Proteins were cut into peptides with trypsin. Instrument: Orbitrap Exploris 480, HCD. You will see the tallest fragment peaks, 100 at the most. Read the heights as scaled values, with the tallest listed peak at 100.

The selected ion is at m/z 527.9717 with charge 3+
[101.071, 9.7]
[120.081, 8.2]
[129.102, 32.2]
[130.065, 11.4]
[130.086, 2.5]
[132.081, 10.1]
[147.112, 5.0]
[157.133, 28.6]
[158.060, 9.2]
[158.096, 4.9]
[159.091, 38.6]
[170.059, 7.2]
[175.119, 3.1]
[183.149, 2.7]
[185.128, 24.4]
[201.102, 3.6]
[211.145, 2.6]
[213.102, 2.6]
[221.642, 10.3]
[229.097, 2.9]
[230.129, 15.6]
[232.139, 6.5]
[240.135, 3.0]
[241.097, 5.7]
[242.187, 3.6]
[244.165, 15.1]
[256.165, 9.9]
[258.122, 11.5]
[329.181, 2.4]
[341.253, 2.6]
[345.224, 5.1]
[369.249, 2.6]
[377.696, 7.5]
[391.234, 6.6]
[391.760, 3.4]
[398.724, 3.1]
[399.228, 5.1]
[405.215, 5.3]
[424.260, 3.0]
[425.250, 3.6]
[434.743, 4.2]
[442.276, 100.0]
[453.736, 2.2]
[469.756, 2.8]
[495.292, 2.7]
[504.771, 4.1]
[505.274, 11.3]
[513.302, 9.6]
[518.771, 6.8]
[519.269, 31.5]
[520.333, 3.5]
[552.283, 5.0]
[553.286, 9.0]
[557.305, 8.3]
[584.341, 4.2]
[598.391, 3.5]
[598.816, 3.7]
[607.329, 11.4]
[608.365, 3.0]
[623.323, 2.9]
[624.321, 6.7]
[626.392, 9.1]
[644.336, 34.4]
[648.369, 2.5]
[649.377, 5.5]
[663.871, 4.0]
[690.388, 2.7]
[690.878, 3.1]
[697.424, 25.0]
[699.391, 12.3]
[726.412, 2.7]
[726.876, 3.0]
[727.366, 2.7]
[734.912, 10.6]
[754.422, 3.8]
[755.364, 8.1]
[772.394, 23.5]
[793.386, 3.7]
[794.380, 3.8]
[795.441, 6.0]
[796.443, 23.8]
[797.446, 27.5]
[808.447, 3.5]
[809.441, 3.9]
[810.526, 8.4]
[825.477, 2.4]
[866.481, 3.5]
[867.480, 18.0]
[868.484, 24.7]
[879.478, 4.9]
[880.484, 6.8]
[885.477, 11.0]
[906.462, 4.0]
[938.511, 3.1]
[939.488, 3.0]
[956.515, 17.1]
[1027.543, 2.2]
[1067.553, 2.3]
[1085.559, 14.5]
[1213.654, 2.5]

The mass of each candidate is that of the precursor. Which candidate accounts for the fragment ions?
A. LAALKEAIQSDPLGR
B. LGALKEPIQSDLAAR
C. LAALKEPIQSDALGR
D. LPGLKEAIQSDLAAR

Candidate A: LAALKEAIQSDPLGR.

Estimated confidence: 99%
Annotation: 101.071 (imm. Q) | 157.133 (a2) | 175.119 (y1) | 183.149 (int(PL-CO)) | 185.128 (b2) | 211.145 (int(PL)) | 221.642 (y4++) | 232.139 (y2) | 242.187 (int(LK)) | 256.165 (b3) | 329.181 (int(KEA)) | 341.253 (a4) | 345.224 (y3) | 369.249 (b4) | 377.696 (y7-H2O++) | 425.250 (y4-NH3) | 442.276 (y4) | 469.756 (y9-H2O++) | 513.302 (b10++) | 557.305 (y5) | 598.391 (a6) | 598.816 (y11-NH3++) | 607.329 (y11++) | 626.392 (b6) | 644.336 (y6) | 663.871 (y12++) | 690.388 (y13-H2O++) | 690.878 (y13-NH3++) | 697.424 (b7) | 699.391 (y13++) | 734.912 (y14++) | 755.364 (y7-NH3) | 772.394 (y7) | 885.477 (y8) | 938.511 (y9-H2O) | 939.488 (y9-NH3) | 956.515 (y9) | 1067.553 (y10-H2O) | 1085.559 (y10) | 1213.654 (y11)
Likely also present: WAFEKFPK [z=2] - 147.112 (y1) | 244.165 (y2) | 258.122 (b2) | 391.234 (y3) | 648.369 (y5) | 795.441 (y6) | 866.481 (y7)